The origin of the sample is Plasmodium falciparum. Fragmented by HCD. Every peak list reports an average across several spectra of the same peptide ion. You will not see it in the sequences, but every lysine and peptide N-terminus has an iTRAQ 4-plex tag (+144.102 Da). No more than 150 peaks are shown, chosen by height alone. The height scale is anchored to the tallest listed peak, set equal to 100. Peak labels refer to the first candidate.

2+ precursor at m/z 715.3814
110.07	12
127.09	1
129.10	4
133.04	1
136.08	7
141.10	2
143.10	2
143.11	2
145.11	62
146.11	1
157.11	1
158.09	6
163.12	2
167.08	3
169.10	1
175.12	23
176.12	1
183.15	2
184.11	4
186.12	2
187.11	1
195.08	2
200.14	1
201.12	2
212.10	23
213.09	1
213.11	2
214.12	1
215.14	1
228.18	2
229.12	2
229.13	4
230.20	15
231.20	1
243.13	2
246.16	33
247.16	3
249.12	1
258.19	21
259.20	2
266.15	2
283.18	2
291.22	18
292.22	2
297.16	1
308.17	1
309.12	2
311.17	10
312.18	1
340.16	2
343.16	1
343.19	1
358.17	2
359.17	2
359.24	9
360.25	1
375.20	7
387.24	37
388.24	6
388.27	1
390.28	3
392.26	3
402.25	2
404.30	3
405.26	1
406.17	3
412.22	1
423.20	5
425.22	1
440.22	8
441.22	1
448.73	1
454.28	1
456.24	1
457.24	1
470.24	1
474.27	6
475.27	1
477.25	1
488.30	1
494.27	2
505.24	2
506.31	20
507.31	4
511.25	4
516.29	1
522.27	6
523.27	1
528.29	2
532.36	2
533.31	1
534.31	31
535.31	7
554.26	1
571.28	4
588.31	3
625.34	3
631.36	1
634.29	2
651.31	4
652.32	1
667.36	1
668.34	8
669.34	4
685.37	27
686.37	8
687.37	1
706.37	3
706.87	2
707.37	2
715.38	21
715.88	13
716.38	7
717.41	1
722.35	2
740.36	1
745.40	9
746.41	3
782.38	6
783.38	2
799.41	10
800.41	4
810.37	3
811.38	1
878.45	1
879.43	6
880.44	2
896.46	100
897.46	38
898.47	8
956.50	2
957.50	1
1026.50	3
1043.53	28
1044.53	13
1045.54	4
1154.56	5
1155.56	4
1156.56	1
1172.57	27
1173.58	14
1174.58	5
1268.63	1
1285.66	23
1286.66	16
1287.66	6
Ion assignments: y1 +R (175.12), y2 +A (246.16), y3 +E (375.20), y4 +V (474.27), y5 +N (588.31), y6 +P (685.37), y6^2 (343.19), y7 +N (799.41), y8 +P (896.46), y8^2 (448.73), y9 +F (1043.53), y9^2 (522.27), y10 +E (1172.57), b1 +I (258.19), b2 +E (387.24), b3 +F (534.31), b4 +P (631.36), b5 +N (745.40), b7 +PN (956.50), y1-H2O (157.11), y1-NH3 (158.09), y2-NH3 (229.13), y3-NH3 (358.17), y4-NH3 (457.24), y5-NH3 (571.28), y6-H2O (667.36), y6-NH3 (668.34), y7-NH3 (782.38), y8-H2O (878.45), y8-NH3 (879.43), y9-NH3 (1026.50), y10-H2O (1154.56), b3-H2O (516.29), a1 (230.20), a2 (359.24), a3 (506.31), a5 (717.41), prec-H2O^2 (706.37), prec^2 (715.38), int PN-CO (184.11), int NV-CO (186.12), int VE-CO (201.12), int PN (212.10), int NV (214.12), int VE (229.12), int PNV (311.17), int NVE (343.16), int FPN (359.17), int PNPN (423.20), int NPNV (425.22), int PNVE (440.22), int PNVEA (511.25), int PNPNVE (651.31), intact tag (145.11), intact tag M+1 (146.11), y1 M+1 (176.12), int PN M+1 (213.11), a1 M+1 (231.20), y2 M+1 (247.16), b1 M+1 (259.20), int PNV M+1 (312.18), a2 M+1 (360.25), b2 M+1 (388.24), int PNVE M+1 (441.22), y4 M+1 (475.27), a3 M+1 (507.31), b3 M+1 (535.31), int PNPNVE M+1 (652.32), y6-NH3 M+1 (669.34), y6 M+1 (686.37), y6 M+2 (687.37), prec-H2O^2 M+1 (706.87), prec-H2O^2 M+2 (707.37), prec^2 M+1 (715.88), prec^2 M+2 (716.38), b5 M+1 (746.41), y7-NH3 M+1 (783.38), y7 M+1 (800.41), y8-NH3 M+1 (880.44), y8 M+1 (897.46), y8 M+2 (898.47), b7 M+1 (957.50), y9 M+1 (1044.53), y9 M+2 (1045.54), y10-H2O M+1 (1155.56), y10-H2O M+2 (1156.56), y10 M+1 (1173.58), y10 M+2 (1174.58)
Peptide: IEFPNPNVEAR (confidence 0.99)
Backbone bonds with an ion: 10 of 10